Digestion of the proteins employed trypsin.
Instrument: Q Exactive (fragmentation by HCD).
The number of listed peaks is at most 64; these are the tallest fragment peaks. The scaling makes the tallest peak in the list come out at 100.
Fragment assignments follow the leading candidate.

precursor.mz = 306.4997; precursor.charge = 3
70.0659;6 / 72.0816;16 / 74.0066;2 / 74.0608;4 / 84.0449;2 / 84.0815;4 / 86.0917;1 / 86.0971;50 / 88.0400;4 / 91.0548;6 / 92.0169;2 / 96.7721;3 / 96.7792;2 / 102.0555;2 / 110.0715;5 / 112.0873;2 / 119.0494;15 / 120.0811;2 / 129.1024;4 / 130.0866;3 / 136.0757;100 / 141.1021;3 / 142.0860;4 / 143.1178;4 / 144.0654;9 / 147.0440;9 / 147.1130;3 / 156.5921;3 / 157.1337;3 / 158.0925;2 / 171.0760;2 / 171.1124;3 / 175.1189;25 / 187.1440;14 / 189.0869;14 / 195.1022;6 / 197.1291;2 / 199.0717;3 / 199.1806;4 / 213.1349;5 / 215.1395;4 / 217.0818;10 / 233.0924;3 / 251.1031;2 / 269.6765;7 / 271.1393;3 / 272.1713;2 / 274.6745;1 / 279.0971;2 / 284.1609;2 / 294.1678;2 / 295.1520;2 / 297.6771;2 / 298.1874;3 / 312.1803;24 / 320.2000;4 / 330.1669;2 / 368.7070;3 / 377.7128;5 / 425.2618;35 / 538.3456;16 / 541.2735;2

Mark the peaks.
74.0608 imm T, 86.0971 imm L/I, 88.0400 imm D, 110.0715 imm H, 112.0873 imm R-NH3, 136.0757 imm Y, 156.5921 y2^2, 158.0925 y1-NH3, 175.1189 y1, 187.1440 internal-TL-CO, 189.0869 internal-DT-CO, 197.1291 internal-TL-H2O, 199.0717 internal-DT-H2O, 213.1349 y3^2, 215.1395 internal-TL, 217.0818 internal-DT, 251.1031 a2, 269.6765 y4^2, 279.0971 b2, 294.1678 y2-H2O, 295.1520 y2-NH3, 312.1803 y2, 320.2000 y5^2, 330.1669 internal-DTL, 368.7070 y6-H2O^2, 377.7128 y6^2, 425.2618 y3, 538.3456 y4

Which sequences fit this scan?
YDTLIHR (99%)